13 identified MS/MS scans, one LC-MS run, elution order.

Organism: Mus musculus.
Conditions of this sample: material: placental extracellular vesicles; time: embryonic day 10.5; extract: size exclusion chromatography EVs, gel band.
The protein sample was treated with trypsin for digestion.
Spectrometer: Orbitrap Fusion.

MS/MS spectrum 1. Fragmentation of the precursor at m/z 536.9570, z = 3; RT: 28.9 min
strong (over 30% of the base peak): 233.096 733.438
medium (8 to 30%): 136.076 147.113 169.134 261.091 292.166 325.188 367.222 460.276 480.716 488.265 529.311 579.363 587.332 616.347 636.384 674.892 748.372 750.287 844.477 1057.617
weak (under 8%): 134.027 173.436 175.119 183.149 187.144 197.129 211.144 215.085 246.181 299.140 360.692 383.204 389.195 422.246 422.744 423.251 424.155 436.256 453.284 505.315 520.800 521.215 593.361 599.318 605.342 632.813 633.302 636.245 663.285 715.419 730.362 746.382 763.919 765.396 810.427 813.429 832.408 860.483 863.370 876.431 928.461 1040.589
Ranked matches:
1) C[+58.0055]VYKPVQPGPHVVK, 0.90
From protein: Filamin-B (Flnb, Q80X90) | Measured neutral mass: 1607.849 Da
Fragment matches: 134.027: a1 | 136.076: imm. Y | 147.113: y1 | 169.134: internal-PV-CO | 197.129: internal-PV | 233.096: a2 | 246.181: y2 | 261.091: b2 | 292.166: internal-YK | 325.188: internal-PVQ | 367.222: y7 2+ | 389.195: internal-PGPH | 422.246: internal-PVQP | 424.155: b3 | 453.284: internal-KPVQ | 488.265: internal-PGPHV | 520.800: y10-NH3 2+ | 529.311: y10 2+ | 579.363: y5 | 587.332: internal-PGPHVV | 593.361: y11 2+ | 632.813: b11 2+ | 636.384: y6 | 674.892: y12 2+ | 730.362: b6-H2O | 733.438: y7 | 748.372: b6 | 844.477: y8-NH3 | 876.431: b7 | 1040.589: y10-NH3 | 1057.617: y10

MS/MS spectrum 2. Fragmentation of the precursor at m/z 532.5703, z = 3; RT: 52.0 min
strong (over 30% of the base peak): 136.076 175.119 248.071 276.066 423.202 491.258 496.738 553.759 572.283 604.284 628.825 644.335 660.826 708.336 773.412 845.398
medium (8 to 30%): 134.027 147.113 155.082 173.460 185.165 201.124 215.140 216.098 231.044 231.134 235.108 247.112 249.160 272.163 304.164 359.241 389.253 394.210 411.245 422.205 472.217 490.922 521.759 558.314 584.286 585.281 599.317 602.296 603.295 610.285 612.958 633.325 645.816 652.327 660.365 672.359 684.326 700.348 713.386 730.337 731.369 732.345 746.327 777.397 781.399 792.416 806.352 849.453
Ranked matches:
1) NC[+58.0055]LTNFHGM[+15.9949]DLTR, 0.90
Measured neutral mass: 1594.689 Da
Fragment matches: 175.119: y1 | 248.071: a2 | 276.066: b2 | 389.253: y3 | 423.202: y7 2+ | 496.738: y8 2+ | 521.759: y9-CH4SO 2+ | 553.759: y9 2+ | 572.283: y10-CH4SO 2+ | 604.284: y10 2+ | 628.825: y11-CH4SO 2+ | 644.335: y6-CH4SO | 660.826: y11 2+ | 708.336: y6 | 781.399: y7-CH4SO | 845.398: y7

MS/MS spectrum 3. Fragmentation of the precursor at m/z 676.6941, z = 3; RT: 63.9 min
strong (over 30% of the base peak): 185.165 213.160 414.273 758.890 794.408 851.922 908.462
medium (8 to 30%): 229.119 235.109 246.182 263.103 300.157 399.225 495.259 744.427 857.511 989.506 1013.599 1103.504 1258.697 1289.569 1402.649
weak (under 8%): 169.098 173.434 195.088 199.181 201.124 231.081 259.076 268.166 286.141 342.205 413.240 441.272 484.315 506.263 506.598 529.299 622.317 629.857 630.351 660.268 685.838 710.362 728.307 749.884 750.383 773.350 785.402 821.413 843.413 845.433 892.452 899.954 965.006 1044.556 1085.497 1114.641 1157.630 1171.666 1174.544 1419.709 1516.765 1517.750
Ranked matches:
1) VLLDAPC[+58.0055]SGTGVISKDPAVK, 0.90
From protein: 28S rRNA (cytosine-C(5))-methyltransferase (Nop2, Q922K7) | Measured neutral mass: 2027.060 Da
Fragment matches: 169.098: internal-AP | 185.165: a2 | 201.124: internal-IS | 213.160: b2 | 229.119: internal-LD | 231.081: internal-PC[+58.0055]-CO | 246.182: y2 | 259.076: internal-PC[+58.0055] | 268.166: internal-PAV | 300.157: internal-LDA | 342.205: internal-LLD | 413.240: internal-LLDA | 414.273: y4 | 441.272: b4 | 529.299: y5 | 629.857: y13 2+ | 630.351: y13 2+ 13C | 710.362: y14 2+ | 744.427: y7 | 749.884: y15-H2O 2+ | 750.383: y15-H2O 2+ 13C | 758.890: y15 2+ | 785.402: y16-H2O 2+ | 794.408: y16 2+ | 843.413: y17-NH3 2+ | 851.922: y17 2+ | 857.511: y8 | 899.954: y18-NH3 2+ | 908.462: y18 2+ | 965.006: y19 2+ | 1013.599: y10 | 1114.641: y11 | 1171.666: y12 | 1258.697: y13 | 1419.709: y14 | 1516.765: y15 | 1517.750: y15 13C

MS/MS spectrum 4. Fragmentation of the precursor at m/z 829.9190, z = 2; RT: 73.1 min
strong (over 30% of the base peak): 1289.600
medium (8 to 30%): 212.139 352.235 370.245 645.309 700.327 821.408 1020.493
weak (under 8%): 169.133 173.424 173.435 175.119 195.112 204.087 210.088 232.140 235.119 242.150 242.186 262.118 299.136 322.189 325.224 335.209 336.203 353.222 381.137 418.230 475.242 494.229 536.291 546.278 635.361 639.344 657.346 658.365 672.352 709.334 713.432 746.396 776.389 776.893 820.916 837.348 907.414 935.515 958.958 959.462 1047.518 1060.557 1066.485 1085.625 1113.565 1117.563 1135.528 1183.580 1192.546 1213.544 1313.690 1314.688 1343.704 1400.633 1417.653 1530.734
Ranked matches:
1) KLQPGDLC[+58.0055]TVAGWGR, 0.90
From protein: Cathepsin G (Ctsg, P28293) | Measured neutral mass: 1657.823 Da
Fragment matches: 175.119: y1 | 232.140: y2 | 242.150: internal-LQ | 242.186: b2 | 352.235: b3-H2O | 353.222: b3-NH3 | 370.245: b3 | 418.230: y3 | 475.242: y4 | 546.278: y5 | 639.344: b6 | 645.309: y12 2+ | 700.327: y13-H2O 2+ | 709.334: y13 2+ | 746.396: y7 | 820.916: prec-H2O 2+ | 821.408: prec-NH3 2+ | 907.414: y8 | 1020.493: y9 | 1113.565: b10 | 1135.528: y10 | 1192.546: y11 | 1289.600: y12 | 1400.633: y13-NH3 | 1417.653: y13 | 1530.734: y14

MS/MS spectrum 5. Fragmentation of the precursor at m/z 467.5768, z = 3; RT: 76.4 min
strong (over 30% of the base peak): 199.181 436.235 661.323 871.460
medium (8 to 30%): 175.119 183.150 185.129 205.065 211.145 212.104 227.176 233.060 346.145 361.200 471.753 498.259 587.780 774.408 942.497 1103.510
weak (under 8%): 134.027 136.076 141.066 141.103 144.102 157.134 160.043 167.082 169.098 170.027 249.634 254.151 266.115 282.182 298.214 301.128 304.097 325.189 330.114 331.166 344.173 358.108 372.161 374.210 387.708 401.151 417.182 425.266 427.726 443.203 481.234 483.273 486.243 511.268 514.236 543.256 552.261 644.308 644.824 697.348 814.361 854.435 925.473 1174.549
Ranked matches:
1) ILAC[+58.0055]APLYHWR, 0.90
From protein: Integrin alpha-V (Itgav, P43406) | Measured neutral mass: 1399.709 Da
Fragment matches: 136.076: imm. Y | 141.103: internal-AP-CO | 157.134: internal-LA-CO | 169.098: internal-AP | 175.119: y1 | 183.150: internal-PL-CO | 185.129: internal-LA | 199.181: a2 | 205.065: internal-AC[+58.0055]-CO | 211.145: internal-PL | 227.176: b2 | 233.060: internal-AC[+58.0055] | 249.634: y3 2+ | 282.182: internal-APL | 298.214: b3 | 301.128: internal-YH | 304.097: internal-AC[+58.0055]A | 330.114: internal-C[+58.0055]AP | 331.166: y4 2+ | 344.173: y2-NH3 | 346.145: internal-LAC[+58.0055] | 361.200: y2 | 374.210: internal-PLY | 387.708: y5 2+ | 401.151: internal-AC[+58.0055]AP | 417.182: internal-LAC[+58.0055]A | 427.726: y6-NH3 2+ | 436.235: y6 2+ | 443.203: internal-C[+58.0055]APL | 471.753: y7 2+ | 481.234: y3-NH3 | 498.259: y3 | 511.268: internal-PLYH | 552.261: y8 2+ | 587.780: y9 2+ | 661.323: y4 | 697.348: internal-PLYHW | 774.408: y5 | 854.435: y6-NH3 | 871.460: y6 | 925.473: y7-NH3 | 942.497: y7 | 1103.510: y8 | 1174.549: y9

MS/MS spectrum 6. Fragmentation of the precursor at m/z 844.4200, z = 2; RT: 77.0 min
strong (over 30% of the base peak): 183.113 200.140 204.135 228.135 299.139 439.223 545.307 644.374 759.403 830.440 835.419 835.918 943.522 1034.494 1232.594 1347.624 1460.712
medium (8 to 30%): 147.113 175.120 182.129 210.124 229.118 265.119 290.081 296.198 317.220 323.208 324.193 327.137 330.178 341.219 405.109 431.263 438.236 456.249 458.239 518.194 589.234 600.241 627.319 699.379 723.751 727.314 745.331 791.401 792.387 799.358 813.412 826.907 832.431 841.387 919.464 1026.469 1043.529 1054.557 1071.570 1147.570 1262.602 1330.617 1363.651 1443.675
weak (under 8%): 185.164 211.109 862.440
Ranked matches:
1) QVIDC[+58.0055]QLADVNNLGK, 0.90
From protein: Cytosol aminopeptidase (Lap3, Q9CPY7) | Measured neutral mass: 1686.825 Da
Fragment matches: 147.113: y1 | 200.140: a2 | 204.135: y2 | 210.124: b2-H2O | 211.109: b2-NH3 | 228.135: b2 | 229.118: internal-ID | 290.081: internal-C[+58.0055]Q | 317.220: y3 | 323.208: b3-H2O | 324.193: b3-NH3 | 341.219: b3 | 405.109: internal-DC[+58.0055]Q | 431.263: y4 | 438.236: b4-H2O | 439.223: b4-NH3 | 456.249: b4 | 518.194: internal-IDC[+58.0055]Q | 545.307: y5 | 600.241: b5-NH3 | 644.374: y6 | 727.314: b6-H2O | 759.403: y7 | 813.412: y8-NH3 | 830.440: y8 | 835.419: prec-H2O 2+ | 835.918: prec-NH3 2+ | 841.387: b7-NH3 | 943.522: y9 | 1026.469: b9-H2O | 1054.557: y10-NH3 | 1071.570: y10 | 1232.594: y11 | 1347.624: y12 | 1443.675: y13-NH3 | 1460.712: y13

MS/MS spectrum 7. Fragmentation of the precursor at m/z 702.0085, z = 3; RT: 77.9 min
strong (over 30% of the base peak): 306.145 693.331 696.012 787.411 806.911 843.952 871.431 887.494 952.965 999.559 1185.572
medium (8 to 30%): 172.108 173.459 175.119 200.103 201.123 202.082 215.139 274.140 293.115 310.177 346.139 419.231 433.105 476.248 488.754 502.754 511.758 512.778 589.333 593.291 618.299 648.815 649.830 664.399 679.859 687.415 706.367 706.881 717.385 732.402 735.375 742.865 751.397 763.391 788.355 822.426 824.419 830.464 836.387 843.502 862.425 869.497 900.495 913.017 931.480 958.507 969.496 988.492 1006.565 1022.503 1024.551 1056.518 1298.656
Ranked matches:
1) QAYESNLIC[+58.0055]HGLQLEATR, 0.90
From protein: Anoctamin-6 (Ano6, Q6P9J9) | Measured neutral mass: 2103.004 Da
Fragment matches: 172.108: a2 | 175.119: y1 | 200.103: b2 | 202.082: internal-SN | 293.115: internal-YE | 346.139: b3-NH3 | 476.248: y4 | 512.778: y9 2+ | 589.333: y5 | 593.291: y10 2+ | 649.830: y11 2+ | 696.012: prec-H2O 3+ | 706.367: y12 2+ | 706.881: y12 2+ 13C | 717.385: y6 | 763.391: y13 2+ | 788.355: b7-H2O | 806.911: y14 2+ | 830.464: y7 | 862.425: y15-H2O 2+ | 869.497: y8-H2O | 871.431: y15 2+ | 887.494: y8 | 952.965: y16 2+ | 988.492: y17 2+ | 1024.551: y9 | 1185.572: y10 | 1298.656: y11
Apparently also in the isolation window: ELYERPPHLFAIADAAYK, 3+, precursor 702.03. Ions: 310.177: y2 | 751.397: y7 | 822.426: y8 | 969.496: y9 | 1022.503: b8

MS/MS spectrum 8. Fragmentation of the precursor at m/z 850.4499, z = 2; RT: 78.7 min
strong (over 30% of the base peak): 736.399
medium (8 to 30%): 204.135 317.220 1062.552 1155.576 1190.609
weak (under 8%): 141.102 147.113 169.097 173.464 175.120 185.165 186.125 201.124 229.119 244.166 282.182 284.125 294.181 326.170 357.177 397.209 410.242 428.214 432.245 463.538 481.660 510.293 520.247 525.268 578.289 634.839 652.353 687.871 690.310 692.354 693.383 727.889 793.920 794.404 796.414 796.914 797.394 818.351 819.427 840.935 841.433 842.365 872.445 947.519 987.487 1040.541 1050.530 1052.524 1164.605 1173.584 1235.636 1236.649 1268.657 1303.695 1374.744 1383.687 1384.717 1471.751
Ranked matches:
1) LDPALQDKC[+58.0055]LIDLGK, 0.90
From protein: Golgi apparatus protein 1 (Glg1, Q61543) | Measured neutral mass: 1698.885 Da
Fragment matches: 141.102: internal-PA-CO | 147.113: y1 | 169.097: internal-PA | 186.125: y2-H2O | 201.124: a2 | 204.135: y2 | 229.119: b2 | 282.182: internal-PAL | 284.125: internal-DPA | 317.220: y3 | 326.170: b3 | 357.177: internal-LQD | 397.209: b4 | 410.242: internal-PALQ | 428.214: internal-ALQD | 432.245: y4 | 510.293: b5 | 525.268: internal-PALQD | 578.289: b10 2+ | 634.839: b11 2+ | 652.353: y11 2+ | 687.871: y12 2+ | 692.354: b12 2+ | 727.889: y13-NH3 2+ | 736.399: y13 2+ | 793.920: y14 2+ | 819.427: y7 | 947.519: y8 | 1062.552: y9 | 1155.576: b10 | 1173.584: y10-NH3 | 1190.609: y10 | 1268.657: b11 | 1303.695: y11 | 1374.744: y12 | 1383.687: b12

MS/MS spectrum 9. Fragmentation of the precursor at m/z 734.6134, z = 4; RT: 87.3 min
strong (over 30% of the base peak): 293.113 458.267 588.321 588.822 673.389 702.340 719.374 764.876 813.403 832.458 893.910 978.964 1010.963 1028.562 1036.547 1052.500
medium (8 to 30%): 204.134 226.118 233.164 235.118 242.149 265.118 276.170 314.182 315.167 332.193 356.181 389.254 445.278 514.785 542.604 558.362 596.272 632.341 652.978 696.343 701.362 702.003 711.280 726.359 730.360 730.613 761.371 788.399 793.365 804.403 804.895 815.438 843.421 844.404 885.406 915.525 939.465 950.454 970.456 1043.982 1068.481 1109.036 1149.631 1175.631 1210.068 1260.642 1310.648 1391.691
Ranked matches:
1) KFIQDSIFGLC[+58.0055]PHMTEDNKDLIQGK, 0.90
From protein: Protein disulfide-isomerase A3 (Pdia3, P27773) | Measured neutral mass: 2934.424 Da
Fragment matches: 204.134: y2 | 235.118: internal-PH | 242.149: internal-IQ | 276.170: b2 | 314.182: y3-H2O | 315.167: y3-NH3 | 332.193: y3 | 389.254: b3 | 445.278: y4 | 458.267: y8 2+ | 542.604: y14 3+ | 558.362: y5 | 596.272: y15 3+ | 632.341: b5 | 652.978: y17 3+ | 673.389: y6 | 696.343: y12 2+ | 701.362: b6-H2O | 702.003: y18 3+ | 702.340: b6-NH3 | 711.280: internal-PHMTED | 719.374: b6 | 730.360: prec-NH3 4+ | 730.613: prec-NH3 4+ 13C | 764.876: y13 2+ | 793.365: b20 3+ | 804.403: y14-H2O 2+ | 804.895: y14-NH3 2+ | 813.403: y14 2+ | 815.438: b7-NH3 | 832.458: b7 | 893.910: y15 2+ | 915.525: y8 | 950.454: y16 2+ | 970.456: y17-NH3 2+ | 978.964: y17 2+ | 1010.963: b17 2+ | 1036.547: b9 | 1043.982: y18-NH3 2+ | 1052.500: y18 2+ | 1109.036: y19 2+ | 1149.631: b10 | 1210.068: y21 2+ | 1260.642: y11 | 1310.648: b11 | 1391.691: y12

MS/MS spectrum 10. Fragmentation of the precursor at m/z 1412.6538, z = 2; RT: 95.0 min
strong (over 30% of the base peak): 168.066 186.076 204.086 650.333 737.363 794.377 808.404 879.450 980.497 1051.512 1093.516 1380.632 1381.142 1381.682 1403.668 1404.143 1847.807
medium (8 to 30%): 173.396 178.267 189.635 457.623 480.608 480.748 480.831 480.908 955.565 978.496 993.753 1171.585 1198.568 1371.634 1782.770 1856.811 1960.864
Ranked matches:
1) EKLC[+58.0055]YVALDFEQEM[+15.9949]ATAASSSSLEK, 0.90
Measured neutral mass: 2823.293 Da
Fragment matches: 650.333: y6 | 737.363: y7 | 794.377: b6 | 808.404: y8 | 879.450: y9 | 978.496: b8 | 980.497: y10 | 1051.512: y11 | 1093.516: b9 | 1198.568: y12 | 1380.632: prec-CH4SO 2+ | 1381.142: prec-CH4SO 2+ 13C | 1403.668: prec-H2O 2+ | 1404.143: prec-NH3 2+

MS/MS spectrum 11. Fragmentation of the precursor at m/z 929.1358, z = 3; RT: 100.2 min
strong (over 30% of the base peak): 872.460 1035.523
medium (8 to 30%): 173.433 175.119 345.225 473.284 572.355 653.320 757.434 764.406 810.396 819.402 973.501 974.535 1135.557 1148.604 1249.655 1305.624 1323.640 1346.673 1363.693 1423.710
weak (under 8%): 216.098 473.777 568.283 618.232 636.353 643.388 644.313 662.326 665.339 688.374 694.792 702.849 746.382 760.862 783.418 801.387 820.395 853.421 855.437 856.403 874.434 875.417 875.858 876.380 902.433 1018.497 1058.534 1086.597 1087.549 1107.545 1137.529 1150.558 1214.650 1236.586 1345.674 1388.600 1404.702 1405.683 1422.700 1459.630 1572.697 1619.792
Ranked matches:
1) VTGLHQQPLC[+58.0055]TSVNTIYDNAVQGLR, 0.90
From protein: Leucine-rich repeat-containing protein 59 (Lrrc59, Q922Q8) | Measured neutral mass: 2784.386 Da
Fragment matches: 175.119: y1 | 216.098: internal-NT | 345.225: y3 | 473.284: y4 | 568.283: b10 2+ | 572.355: y5 | 636.353: b6 | 643.388: y6 | 653.320: b12-H2O 2+ | 662.326: b12 2+ | 702.849: b13-H2O 2+ | 757.434: y7 | 764.406: b7 | 810.396: b15-H2O 2+ | 819.402: b15 2+ | 855.437: y8-NH3 | 872.460: y8 | 974.535: b9 | 1018.497: y9-NH3 | 1035.523: y9 | 1135.557: b10 | 1148.604: y10 | 1249.655: y11 | 1305.624: b12-H2O | 1323.640: b12 | 1345.674: y12-H2O | 1346.673: y12-NH3 | 1363.693: y12 | 1404.702: b13-H2O | 1405.683: b13-NH3 | 1422.700: b13 | 1423.710: b13 13C | 1619.792: b15-H2O

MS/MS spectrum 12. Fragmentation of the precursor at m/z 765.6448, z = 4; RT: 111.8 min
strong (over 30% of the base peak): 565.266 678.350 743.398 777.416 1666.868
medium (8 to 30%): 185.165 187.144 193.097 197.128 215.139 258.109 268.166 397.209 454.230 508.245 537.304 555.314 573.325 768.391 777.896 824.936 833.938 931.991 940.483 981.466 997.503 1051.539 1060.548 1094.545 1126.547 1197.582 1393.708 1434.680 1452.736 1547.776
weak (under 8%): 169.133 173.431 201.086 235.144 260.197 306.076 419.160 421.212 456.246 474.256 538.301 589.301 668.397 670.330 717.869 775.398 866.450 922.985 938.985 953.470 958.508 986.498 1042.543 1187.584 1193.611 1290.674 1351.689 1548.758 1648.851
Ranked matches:
1) TLTGTVIDSGDGVTHVIPVAEGYVIGSC[+58.0055]IK, 0.90
From protein: Actin-related protein 3 (Actr3, Q99JY9) | Measured neutral mass: 3058.550 Da
Fragment matches: 187.144: a2 | 197.128: b2-H2O | 201.086: internal-AE | 215.139: b2 | 258.109: internal-AEG | 260.197: y2 | 268.166: internal-PVA | 306.076: internal-GSC[+58.0055] | 397.209: internal-PVAE | 419.160: internal-IGSC[+58.0055] | 421.212: y3 | 454.230: internal-PVAEG | 456.246: b5-H2O | 474.256: b5 | 508.245: y4 | 555.314: b6-H2O | 565.266: y5 | 573.325: b6 | 668.397: b7-H2O | 678.350: y6 | 768.391: b16-H2O 2+ | 777.416: y7 | 824.936: b17-H2O 2+ | 833.938: b17 2+ | 922.985: b19-H2O 2+ | 931.991: b19 2+ | 940.483: y8 | 958.508: b20-H2O 2+ | 997.503: y9 | 1051.539: b22-H2O 2+ | 1126.547: y10 | 1187.584: y23 2+ | 1197.582: y11 | 1393.708: y13 | 1648.851: b17-H2O | 1666.868: b17

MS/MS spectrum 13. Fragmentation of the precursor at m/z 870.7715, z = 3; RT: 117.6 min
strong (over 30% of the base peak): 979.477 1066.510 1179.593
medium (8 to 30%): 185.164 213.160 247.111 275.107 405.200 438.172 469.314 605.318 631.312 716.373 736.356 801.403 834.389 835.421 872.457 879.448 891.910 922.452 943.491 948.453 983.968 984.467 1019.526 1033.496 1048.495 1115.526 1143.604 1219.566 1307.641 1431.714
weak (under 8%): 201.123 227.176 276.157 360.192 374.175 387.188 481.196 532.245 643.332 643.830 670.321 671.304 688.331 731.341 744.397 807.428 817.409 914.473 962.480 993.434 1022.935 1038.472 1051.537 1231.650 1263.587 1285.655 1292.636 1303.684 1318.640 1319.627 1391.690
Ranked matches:
1) IVC[+58.0055]SGLLQASSSNLISGSVMSIEEK, 0.90
From protein: Prenylcysteine oxidase 1 (Pcyox1, Q9CQF9) | Measured neutral mass: 2609.293 Da
Fragment matches: 185.164: a2 | 201.123: internal-IS | 213.160: b2 | 227.176: internal-LL | 276.157: y2 | 374.175: b3 | 387.188: y3-H2O | 405.200: y3 | 605.318: y5 | 631.312: b6 | 736.356: y6 | 744.397: b7 | 817.409: y7-H2O | 835.421: y7 | 872.457: b8 | 922.452: y8 | 943.491: b9 | 979.477: y9 | 1048.495: y10-H2O | 1066.510: y10 | 1179.593: y11 | 1318.640: b13 | 1319.627: b13 13C | 1431.714: b14